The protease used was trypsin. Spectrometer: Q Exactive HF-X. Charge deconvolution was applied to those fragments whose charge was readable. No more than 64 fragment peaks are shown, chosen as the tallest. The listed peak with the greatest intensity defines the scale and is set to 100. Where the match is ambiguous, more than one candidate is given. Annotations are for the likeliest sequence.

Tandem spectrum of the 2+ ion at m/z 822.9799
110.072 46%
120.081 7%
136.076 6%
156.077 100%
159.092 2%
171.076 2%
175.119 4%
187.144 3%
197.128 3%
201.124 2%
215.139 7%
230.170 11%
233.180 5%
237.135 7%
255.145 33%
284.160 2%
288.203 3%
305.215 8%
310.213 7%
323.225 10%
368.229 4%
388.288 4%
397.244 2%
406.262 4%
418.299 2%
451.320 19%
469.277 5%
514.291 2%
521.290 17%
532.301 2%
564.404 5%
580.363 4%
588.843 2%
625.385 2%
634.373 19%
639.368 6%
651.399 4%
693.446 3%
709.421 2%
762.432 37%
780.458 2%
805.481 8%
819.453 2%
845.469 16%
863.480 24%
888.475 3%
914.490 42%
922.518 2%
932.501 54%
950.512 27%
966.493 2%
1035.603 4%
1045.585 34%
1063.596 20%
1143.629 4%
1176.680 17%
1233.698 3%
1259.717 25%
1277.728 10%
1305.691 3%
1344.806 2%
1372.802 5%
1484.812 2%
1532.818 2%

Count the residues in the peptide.
Its length is 12 residues.

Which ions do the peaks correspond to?
156.077 y1 +H; 255.145 y2 +V; 368.229 y3 +I; 469.277 y4 +T; 406.262 b1 +[TMTpro]-T; 521.290 b2 +D; 634.373 b3 +L; 762.432 b4 +Q; 863.480 b5 +T; 950.512 b6 +S; 1063.596 b7 +L; 1176.680 b8 +L; 1277.728 b9 +T; 237.135 y2-H2O; 845.469 b5-H2O; 932.501 b6-H2O; 1045.585 b7-H2O; 1259.717 b9-H2O; 1372.802 b10-H2O; 922.518 a6; 1035.603 a7; 187.144 internal-LT-CO; 197.128 internal-LT-H2O; 201.124 internal-SL; 215.139 internal-LT; 110.072 imm H; 305.215 whole tag

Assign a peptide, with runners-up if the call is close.
[TMTpro]-TDLQTSLLTIVH
How sure: 99%

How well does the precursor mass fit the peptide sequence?
The m/z should be 822.9782 in theory, so the error is +2.0 ppm.